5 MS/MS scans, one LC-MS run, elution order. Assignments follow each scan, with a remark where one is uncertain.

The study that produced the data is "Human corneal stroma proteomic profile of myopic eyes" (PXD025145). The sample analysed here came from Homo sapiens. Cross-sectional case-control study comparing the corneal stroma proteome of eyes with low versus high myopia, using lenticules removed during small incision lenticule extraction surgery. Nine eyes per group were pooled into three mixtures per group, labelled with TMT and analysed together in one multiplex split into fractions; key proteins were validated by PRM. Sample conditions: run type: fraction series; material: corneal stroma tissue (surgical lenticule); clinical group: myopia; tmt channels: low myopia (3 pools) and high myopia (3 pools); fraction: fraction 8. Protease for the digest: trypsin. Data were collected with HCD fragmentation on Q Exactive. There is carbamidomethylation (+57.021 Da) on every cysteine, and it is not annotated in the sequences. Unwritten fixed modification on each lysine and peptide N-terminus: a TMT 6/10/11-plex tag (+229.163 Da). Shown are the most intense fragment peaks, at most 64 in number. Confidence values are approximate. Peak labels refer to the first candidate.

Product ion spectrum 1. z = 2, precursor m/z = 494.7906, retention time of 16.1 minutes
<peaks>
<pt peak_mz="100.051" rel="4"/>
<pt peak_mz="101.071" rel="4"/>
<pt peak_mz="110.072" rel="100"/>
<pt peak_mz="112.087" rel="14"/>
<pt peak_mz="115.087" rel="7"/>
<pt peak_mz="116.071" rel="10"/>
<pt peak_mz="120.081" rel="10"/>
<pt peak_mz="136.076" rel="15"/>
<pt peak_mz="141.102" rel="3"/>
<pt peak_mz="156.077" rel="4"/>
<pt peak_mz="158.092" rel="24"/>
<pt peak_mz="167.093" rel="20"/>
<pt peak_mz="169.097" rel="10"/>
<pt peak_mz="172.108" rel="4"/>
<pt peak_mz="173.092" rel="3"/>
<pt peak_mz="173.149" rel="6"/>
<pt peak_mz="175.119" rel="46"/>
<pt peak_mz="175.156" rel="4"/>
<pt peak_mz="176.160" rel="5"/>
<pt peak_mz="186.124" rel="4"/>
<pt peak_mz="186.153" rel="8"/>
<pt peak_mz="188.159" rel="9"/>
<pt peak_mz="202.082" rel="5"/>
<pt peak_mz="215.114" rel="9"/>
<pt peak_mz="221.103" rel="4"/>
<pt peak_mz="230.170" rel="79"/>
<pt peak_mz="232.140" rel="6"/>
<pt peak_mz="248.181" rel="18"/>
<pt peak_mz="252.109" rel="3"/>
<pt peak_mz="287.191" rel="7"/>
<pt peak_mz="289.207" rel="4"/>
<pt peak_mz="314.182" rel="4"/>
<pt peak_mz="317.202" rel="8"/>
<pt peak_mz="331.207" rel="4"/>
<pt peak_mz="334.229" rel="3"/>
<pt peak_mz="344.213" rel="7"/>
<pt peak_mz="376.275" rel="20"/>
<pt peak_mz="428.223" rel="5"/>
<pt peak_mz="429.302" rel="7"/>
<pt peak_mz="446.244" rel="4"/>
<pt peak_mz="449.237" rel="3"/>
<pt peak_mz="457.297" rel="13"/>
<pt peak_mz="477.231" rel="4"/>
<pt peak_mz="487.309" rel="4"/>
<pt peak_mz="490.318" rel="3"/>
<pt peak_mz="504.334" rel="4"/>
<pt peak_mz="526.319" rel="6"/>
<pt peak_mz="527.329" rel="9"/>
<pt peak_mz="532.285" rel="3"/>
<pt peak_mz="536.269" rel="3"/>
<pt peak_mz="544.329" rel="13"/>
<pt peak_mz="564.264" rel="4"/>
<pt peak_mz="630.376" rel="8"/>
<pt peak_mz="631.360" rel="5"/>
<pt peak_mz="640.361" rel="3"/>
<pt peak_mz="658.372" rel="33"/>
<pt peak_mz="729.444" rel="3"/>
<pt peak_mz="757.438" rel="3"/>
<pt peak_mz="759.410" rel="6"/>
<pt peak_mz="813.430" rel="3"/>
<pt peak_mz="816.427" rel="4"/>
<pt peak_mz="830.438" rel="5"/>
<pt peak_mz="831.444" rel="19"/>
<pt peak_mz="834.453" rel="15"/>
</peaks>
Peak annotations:
| m/z | ion |
|---|---|
| 112.087 | imm. R-NH3 |
| 158.092 | y1-NH3 |
| 175.119 | y1 |
| 215.114 | y2-NH3 |
| 230.170 | whole tag |
| 232.140 | y2 |
| 287.191 | b1 |
| 314.182 | y3-NH3 |
| 331.207 | y3 |
| 344.213 | b2 |
| 428.223 | y4-NH3 |
| 429.302 | a3 |
| 457.297 | b3 |
| 526.319 | b4-H2O |
| 532.285 | y5 |
| 544.329 | b4 |
| 630.376 | a5 |
| 640.361 | b5-H2O |
| 658.372 | b5 |
| 729.444 | a6 |
| 757.438 | b6 |
Sequences that fit: {"GGLSNVGR": 0.99}
Bonds covered: 7 of 7

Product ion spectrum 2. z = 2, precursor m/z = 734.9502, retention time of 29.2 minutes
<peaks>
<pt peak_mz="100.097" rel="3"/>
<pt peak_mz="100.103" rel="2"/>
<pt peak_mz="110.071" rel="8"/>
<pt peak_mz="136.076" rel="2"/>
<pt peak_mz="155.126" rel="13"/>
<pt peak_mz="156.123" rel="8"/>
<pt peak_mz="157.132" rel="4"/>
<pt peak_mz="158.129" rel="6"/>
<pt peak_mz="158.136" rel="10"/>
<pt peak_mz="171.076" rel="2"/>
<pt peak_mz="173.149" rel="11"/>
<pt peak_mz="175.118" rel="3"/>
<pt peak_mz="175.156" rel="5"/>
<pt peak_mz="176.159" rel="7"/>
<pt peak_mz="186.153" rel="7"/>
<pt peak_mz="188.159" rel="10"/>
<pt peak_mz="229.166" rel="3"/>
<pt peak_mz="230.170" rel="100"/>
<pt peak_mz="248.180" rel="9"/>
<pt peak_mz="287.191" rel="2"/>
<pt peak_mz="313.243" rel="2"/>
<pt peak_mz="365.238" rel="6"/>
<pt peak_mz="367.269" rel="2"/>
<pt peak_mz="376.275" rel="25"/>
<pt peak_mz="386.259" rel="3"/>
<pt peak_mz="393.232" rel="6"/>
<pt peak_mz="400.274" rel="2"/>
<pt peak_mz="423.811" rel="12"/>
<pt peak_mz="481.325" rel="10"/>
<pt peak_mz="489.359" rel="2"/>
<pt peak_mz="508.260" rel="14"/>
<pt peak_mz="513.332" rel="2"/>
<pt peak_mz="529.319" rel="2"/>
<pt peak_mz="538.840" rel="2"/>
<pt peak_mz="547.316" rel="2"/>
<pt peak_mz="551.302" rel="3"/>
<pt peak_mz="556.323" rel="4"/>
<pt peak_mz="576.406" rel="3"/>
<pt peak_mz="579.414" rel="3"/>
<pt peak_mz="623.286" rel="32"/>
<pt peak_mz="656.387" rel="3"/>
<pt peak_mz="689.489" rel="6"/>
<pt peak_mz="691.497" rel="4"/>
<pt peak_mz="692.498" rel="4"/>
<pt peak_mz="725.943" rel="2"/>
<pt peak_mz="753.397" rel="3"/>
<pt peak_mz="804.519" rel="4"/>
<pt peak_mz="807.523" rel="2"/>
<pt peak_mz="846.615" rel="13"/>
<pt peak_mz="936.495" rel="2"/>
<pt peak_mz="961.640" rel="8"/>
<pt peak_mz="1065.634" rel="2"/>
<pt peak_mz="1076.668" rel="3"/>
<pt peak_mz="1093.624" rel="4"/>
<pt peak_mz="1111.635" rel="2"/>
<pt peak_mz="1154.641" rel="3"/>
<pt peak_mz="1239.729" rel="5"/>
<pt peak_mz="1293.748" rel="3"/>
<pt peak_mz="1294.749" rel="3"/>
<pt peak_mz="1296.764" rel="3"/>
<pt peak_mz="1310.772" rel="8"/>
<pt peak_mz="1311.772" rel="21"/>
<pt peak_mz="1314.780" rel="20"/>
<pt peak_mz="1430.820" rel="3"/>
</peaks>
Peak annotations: none made
Sequences that fit: unknown

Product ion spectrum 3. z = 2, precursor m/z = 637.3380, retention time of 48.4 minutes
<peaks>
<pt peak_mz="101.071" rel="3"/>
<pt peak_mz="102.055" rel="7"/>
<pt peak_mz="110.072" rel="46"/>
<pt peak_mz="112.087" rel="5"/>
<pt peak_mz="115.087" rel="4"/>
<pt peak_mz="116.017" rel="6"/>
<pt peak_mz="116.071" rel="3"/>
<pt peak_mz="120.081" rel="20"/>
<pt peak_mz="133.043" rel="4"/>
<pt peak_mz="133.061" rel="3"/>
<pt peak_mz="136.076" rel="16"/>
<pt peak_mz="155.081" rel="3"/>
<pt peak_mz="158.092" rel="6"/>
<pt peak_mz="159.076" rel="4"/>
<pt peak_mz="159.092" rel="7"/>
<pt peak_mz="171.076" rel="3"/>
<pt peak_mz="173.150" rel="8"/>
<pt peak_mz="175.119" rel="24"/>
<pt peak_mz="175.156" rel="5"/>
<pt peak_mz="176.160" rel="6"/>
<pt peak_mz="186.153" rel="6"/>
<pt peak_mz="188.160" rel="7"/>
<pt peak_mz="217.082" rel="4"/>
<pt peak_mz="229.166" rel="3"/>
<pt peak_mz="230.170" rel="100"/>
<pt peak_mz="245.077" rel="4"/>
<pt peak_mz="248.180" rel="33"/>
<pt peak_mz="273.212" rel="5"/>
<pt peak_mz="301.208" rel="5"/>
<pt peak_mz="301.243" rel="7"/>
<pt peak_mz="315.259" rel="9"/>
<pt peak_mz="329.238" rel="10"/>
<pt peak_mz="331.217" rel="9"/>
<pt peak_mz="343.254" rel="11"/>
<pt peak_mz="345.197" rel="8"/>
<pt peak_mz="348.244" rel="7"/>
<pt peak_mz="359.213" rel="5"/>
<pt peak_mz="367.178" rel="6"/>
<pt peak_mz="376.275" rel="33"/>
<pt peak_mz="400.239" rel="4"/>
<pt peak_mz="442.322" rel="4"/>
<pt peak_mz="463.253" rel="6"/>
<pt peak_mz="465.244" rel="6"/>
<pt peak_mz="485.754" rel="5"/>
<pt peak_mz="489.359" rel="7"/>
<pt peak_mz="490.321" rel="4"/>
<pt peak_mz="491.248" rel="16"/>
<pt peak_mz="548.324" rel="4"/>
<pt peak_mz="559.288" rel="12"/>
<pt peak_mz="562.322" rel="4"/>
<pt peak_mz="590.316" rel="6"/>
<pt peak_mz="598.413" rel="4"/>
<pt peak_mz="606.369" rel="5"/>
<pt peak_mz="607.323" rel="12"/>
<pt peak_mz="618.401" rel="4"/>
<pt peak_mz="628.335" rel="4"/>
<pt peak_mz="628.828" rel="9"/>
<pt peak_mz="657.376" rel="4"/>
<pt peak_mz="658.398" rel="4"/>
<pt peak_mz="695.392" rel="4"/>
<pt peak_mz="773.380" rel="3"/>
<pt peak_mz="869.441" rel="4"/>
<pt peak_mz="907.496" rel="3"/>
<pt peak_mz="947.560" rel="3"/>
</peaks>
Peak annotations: none made
Sequences that fit: unassigned

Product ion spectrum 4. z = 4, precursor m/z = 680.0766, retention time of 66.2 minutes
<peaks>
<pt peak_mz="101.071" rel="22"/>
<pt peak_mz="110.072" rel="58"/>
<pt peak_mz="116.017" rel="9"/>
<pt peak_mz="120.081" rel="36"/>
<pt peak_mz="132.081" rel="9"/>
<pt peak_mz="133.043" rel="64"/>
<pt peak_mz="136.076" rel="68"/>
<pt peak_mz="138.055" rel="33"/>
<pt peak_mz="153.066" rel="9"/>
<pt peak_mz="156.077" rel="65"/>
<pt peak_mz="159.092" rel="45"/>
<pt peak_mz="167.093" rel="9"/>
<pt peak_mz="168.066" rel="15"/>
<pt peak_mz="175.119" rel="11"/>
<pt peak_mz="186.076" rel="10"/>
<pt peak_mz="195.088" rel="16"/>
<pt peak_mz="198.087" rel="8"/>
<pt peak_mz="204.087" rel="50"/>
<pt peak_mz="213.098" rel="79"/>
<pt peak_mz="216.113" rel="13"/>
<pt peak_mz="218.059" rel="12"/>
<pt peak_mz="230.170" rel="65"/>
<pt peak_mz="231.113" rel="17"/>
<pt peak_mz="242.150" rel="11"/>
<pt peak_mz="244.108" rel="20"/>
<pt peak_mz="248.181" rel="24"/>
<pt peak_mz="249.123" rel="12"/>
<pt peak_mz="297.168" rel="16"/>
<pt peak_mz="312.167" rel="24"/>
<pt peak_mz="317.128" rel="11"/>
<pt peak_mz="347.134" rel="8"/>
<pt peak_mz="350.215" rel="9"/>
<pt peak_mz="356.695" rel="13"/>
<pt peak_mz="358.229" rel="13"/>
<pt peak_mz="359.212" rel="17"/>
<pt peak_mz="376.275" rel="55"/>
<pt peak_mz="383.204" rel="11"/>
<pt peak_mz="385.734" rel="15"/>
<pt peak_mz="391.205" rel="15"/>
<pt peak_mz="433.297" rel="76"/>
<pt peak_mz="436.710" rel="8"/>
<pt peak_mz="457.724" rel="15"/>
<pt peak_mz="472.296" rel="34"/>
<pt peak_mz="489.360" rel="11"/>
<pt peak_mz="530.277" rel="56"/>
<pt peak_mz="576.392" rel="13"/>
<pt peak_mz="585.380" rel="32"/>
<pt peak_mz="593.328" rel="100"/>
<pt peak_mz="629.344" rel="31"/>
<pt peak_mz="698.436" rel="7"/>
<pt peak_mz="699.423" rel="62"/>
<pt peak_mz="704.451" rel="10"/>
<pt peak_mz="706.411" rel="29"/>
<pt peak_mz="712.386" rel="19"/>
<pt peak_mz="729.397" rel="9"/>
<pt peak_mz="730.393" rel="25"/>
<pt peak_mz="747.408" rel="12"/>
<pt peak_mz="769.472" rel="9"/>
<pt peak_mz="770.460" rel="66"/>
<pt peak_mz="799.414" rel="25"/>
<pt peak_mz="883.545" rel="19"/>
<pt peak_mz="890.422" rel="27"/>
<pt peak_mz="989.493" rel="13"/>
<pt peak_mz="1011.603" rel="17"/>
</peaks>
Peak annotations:
| m/z | ion |
|---|---|
| 101.071 | imm. Q |
| 133.043 | imm. C(cam) |
| 136.076 | imm. Y |
| 159.092 | imm. W |
| 230.170 | whole tag |
| 297.168 | y3^2 |
| 317.128 | int. VCG |
| 358.229 | b1 |
| 376.275 | y1 |
| 433.297 | y2 |
| 530.277 | b3 |
| 593.328 | y3 |
| 629.344 | b4 |
| 706.411 | y4 |
| 712.386 | b5-H2O |
| 730.393 | b5 |
| 890.422 | b6 |
| 989.493 | b7 |
Sequences that fit: {"QGDVTCVCGVGWAGDGYICGK": 0.99}
Bonds covered: 10 of 20

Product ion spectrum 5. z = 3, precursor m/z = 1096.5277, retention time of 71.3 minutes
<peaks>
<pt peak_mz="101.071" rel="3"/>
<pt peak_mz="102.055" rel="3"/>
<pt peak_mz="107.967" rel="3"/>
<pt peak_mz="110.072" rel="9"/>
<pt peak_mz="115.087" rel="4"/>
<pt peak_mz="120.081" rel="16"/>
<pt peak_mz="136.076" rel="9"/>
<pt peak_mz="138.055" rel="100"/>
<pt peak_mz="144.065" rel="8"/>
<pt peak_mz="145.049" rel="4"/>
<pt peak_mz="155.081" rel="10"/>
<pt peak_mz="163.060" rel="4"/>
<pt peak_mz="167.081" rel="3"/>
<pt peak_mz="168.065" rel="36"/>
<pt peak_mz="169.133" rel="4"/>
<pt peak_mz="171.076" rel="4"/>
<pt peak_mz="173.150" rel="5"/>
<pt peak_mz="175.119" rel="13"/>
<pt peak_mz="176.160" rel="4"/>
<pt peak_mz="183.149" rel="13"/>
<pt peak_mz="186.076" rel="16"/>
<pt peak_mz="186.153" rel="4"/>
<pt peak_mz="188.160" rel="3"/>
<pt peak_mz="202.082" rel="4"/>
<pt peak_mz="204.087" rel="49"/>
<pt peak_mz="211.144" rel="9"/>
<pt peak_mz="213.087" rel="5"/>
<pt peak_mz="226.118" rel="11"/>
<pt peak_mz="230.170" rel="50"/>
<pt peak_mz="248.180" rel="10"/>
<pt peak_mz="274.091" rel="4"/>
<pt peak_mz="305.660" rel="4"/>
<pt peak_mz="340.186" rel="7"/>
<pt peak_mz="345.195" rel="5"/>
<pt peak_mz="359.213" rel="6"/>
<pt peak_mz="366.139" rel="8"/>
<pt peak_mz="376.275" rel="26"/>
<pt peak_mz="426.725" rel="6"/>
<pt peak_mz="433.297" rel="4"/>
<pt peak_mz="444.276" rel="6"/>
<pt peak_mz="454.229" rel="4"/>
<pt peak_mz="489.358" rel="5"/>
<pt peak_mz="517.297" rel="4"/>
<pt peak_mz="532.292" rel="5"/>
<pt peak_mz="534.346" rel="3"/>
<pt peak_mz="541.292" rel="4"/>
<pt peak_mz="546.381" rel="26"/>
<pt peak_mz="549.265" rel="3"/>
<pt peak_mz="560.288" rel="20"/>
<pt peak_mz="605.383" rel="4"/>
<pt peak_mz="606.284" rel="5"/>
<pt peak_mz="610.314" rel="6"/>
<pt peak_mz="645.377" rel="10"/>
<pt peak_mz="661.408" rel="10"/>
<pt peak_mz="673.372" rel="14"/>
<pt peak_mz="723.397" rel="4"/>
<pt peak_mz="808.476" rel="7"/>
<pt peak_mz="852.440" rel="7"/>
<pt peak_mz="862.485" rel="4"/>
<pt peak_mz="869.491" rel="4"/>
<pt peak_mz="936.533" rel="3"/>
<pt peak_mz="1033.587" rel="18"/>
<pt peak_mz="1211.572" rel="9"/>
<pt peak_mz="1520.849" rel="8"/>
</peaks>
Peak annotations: none made
Sequences that fit: no peptide assigned